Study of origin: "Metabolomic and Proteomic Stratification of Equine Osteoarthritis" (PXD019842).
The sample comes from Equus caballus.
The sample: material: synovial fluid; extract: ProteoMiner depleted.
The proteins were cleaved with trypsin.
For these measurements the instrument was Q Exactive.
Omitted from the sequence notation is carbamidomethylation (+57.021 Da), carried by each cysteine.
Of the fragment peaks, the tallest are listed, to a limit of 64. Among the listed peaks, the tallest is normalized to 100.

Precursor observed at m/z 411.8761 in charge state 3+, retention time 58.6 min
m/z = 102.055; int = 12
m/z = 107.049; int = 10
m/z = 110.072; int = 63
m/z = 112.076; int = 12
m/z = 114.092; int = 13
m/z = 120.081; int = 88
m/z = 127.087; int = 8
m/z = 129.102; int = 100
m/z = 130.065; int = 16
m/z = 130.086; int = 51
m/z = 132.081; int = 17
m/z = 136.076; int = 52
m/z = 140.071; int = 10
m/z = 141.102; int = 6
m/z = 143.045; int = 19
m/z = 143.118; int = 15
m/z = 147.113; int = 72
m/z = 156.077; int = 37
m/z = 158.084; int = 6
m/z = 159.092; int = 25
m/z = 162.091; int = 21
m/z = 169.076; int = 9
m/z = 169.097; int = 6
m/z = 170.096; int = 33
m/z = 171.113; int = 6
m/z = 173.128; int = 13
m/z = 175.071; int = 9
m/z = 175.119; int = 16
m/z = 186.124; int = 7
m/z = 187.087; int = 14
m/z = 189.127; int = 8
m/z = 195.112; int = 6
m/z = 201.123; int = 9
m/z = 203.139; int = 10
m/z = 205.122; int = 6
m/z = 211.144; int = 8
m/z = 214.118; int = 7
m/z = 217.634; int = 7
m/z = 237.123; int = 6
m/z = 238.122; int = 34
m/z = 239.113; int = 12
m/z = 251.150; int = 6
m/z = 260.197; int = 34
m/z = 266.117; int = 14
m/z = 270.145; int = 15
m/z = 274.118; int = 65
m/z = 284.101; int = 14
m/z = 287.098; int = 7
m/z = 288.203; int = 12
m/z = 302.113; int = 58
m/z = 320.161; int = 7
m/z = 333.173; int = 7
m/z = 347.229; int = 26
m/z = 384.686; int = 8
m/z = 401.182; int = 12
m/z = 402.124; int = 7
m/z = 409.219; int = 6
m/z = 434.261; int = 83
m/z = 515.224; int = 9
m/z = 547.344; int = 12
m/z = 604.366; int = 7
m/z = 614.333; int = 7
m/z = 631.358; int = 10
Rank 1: DWVNDGLSSLK
Confidence in the match: very strong, 99%
Formula: C54H84N14O19; Theoretical neutral mass: 1232.6037 Da; Error: +2.2 ppm; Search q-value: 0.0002; Organism: Equus caballus; Order not fixed by the main ion series: D1-W2
Explained peaks:
m/z = 102.055; int = 12; ann = n/a
m/z = 107.049; int = 10; ann = n/a
m/z = 110.072; int = 63; ann = n/a
m/z = 112.076; int = 12; ann = n/a
m/z = 114.092; int = 13; ann = n/a
m/z = 120.081; int = 88; ann = n/a
m/z = 127.087; int = 8; ann = n/a
m/z = 129.102; int = 100; ann = y1-H2O+
m/z = 130.065; int = 16; ann = n/a
m/z = 130.086; int = 51; ann = y1-NH3+
m/z = 132.081; int = 17; ann = n/a
m/z = 136.076; int = 52; ann = n/a
m/z = 140.071; int = 10; ann = n/a
m/z = 141.102; int = 6; ann = n/a
m/z = 143.045; int = 19; ann = n/a
m/z = 143.118; int = 15; ann = n/a
m/z = 147.113; int = 72; ann = y1+
m/z = 156.077; int = 37; ann = n/a
m/z = 158.084; int = 6; ann = n/a
m/z = 159.092; int = 25; ann = imm. W
m/z = 162.091; int = 21; ann = n/a
m/z = 169.076; int = 9; ann = n/a
m/z = 169.097; int = 6; ann = n/a
m/z = 170.096; int = 33; ann = n/a
m/z = 171.113; int = 6; ann = n/a
m/z = 173.128; int = 13; ann = n/a
m/z = 175.071; int = 9; ann = n/a
m/z = 175.119; int = 16; ann = n/a
m/z = 186.124; int = 7; ann = n/a
m/z = 187.087; int = 14; ann = n/a
m/z = 189.127; int = 8; ann = n/a
m/z = 195.112; int = 6; ann = n/a
m/z = 201.123; int = 9; ann = n/a
m/z = 203.139; int = 10; ann = n/a
m/z = 205.122; int = 6; ann = n/a
m/z = 211.144; int = 8; ann = n/a
m/z = 214.118; int = 7; ann = n/a
m/z = 217.634; int = 7; ann = y4++
m/z = 237.123; int = 6; ann = n/a
m/z = 238.122; int = 34; ann = n/a
m/z = 239.113; int = 12; ann = n/a
m/z = 251.150; int = 6; ann = n/a
m/z = 260.197; int = 34; ann = y2+
m/z = 266.117; int = 14; ann = n/a
m/z = 270.145; int = 15; ann = n/a
m/z = 274.118; int = 65; ann = a2+
m/z = 284.101; int = 14; ann = b2-H2O+
m/z = 287.098; int = 7; ann = internal-NDG
m/z = 288.203; int = 12; ann = n/a
m/z = 302.113; int = 58; ann = b2+
m/z = 320.161; int = 7; ann = n/a
m/z = 333.173; int = 7; ann = n/a
m/z = 347.229; int = 26; ann = y3+
m/z = 384.686; int = 8; ann = n/a
m/z = 401.182; int = 12; ann = b3+
m/z = 402.124; int = 7; ann = n/a
m/z = 409.219; int = 6; ann = n/a
m/z = 434.261; int = 83; ann = y4+
m/z = 515.224; int = 9; ann = b4+
m/z = 547.344; int = 12; ann = y5+
m/z = 604.366; int = 7; ann = y6+
m/z = 614.333; int = 7; ann = n/a
m/z = 631.358; int = 10; ann = n/a